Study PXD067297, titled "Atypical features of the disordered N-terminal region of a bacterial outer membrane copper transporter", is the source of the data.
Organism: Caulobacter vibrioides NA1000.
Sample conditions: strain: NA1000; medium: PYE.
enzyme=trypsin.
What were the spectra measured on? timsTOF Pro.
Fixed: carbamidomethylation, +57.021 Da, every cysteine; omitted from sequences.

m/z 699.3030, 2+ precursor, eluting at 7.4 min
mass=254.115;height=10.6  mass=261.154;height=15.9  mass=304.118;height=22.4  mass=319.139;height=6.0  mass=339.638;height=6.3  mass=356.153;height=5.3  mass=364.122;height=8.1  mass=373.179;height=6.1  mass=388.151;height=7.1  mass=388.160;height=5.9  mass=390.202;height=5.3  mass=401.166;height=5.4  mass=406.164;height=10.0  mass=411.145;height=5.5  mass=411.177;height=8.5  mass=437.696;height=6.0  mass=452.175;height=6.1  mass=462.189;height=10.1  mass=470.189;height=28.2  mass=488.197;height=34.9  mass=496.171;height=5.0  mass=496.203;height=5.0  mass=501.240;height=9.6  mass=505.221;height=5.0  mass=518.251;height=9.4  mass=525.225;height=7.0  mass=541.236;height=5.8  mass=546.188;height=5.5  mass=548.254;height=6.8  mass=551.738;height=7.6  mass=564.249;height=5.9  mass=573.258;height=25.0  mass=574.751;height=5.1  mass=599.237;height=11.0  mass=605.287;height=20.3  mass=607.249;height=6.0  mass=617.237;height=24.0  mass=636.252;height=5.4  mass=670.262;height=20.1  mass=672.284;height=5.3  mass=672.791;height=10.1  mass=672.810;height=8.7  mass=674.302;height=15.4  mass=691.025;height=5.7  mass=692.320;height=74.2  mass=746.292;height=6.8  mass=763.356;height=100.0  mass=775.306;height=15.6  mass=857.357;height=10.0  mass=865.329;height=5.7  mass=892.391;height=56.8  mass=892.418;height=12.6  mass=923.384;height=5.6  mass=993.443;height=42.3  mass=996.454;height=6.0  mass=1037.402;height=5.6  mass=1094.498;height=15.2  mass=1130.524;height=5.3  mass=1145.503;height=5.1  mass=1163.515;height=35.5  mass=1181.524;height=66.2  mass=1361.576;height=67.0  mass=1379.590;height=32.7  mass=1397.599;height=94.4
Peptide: SESTTEASSQENK
Reliability: 99%
Intensity explained: 60%; Backbone bonds with an ion: 10 of 12; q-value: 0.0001; Protein: Flagellar M-ring protein (fliF, Q04954); Protein's organism: Caulobacter vibrioides; Precursor neutral mass: 1396.591 Da; Order not fixed by the main ion series: S1-E2, N12-K13
Explained peaks:
mz,ion
261.154,y2
390.202,y3
518.251,y4
605.287,y5
692.320,y6
763.356,y7
892.391,y8
993.443,y9
1094.498,y10
1181.524,y11
304.118,b3
373.179,y3-NH3
501.240,y4-NH3
674.302,y6-H2O
437.696,y8-H2O++
1163.515,y11-H2O
488.197,b5-H2O
617.237,b6-H2O
775.306,b8-H2O
1397.599,precursor